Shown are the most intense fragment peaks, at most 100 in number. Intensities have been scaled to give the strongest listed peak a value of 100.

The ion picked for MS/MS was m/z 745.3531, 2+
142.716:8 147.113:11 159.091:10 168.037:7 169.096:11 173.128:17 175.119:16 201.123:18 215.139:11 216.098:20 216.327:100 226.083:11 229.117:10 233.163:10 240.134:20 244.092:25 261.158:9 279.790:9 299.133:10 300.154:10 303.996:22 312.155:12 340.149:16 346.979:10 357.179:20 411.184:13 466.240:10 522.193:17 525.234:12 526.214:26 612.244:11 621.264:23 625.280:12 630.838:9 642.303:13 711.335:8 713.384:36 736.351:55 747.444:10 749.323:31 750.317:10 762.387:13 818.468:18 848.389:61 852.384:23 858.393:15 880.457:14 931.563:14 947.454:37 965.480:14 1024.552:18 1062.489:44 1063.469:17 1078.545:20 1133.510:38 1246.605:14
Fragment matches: no ion series assigned
Proposed peptides: no peptide assigned

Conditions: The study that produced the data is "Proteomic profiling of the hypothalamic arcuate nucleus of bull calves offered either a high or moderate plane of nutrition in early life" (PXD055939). The sample under study is from Bos taurus. Sample conditions: material: hypothalamic arcuate nucleus. Enzyme used for proteolysis: trypsin. These are HCD spectra acquired on Q Exactive HF.